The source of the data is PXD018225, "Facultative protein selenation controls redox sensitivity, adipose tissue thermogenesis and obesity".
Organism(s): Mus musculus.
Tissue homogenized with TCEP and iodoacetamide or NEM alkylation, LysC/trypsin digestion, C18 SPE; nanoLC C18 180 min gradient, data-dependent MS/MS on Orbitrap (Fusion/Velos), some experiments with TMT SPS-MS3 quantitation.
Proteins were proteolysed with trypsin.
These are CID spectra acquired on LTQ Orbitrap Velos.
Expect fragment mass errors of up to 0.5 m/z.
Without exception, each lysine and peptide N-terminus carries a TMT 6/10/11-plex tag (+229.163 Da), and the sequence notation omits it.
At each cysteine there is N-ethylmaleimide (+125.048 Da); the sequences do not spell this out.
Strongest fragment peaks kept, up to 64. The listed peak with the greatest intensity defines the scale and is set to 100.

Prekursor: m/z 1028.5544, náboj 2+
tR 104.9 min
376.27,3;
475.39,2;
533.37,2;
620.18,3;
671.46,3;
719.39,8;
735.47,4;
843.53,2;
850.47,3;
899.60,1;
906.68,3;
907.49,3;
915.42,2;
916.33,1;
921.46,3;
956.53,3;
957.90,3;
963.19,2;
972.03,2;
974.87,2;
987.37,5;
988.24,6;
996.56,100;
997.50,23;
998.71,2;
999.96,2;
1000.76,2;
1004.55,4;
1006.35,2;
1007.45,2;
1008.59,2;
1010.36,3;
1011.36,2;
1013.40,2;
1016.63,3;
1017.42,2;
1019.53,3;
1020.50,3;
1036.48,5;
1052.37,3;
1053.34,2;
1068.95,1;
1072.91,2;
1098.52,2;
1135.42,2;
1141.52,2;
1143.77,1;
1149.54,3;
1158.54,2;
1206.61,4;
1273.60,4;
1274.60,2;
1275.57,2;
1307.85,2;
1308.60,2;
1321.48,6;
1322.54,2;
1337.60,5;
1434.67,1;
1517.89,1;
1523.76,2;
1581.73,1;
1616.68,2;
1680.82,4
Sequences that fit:
- TAMSVMADLGDLM(ox)VK: secure, 99%
Chemical formula: C82[13C]8H156N18[15N]2O27S3
Intensity explained: 21%
Bonds covered: 10 of 14
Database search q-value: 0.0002
Source protein: 1-acyl-sn-glycerol-3-phosphate acyltransferase beta (Agpat2, Q8K3K7)
Taxon: Mus musculus
Ion assignments:
376.27  y1
735.47  y4
907.49  y6
1020.50  y7
1337.60  y10
1523.76  y12
533.37  b3
620.18  b4
719.39  b5
921.46  b7
1036.48  b8
1149.54  b9
1321.48  b11
1434.67  b12
1581.73  b13
1680.82  b14
1322.54  b11+i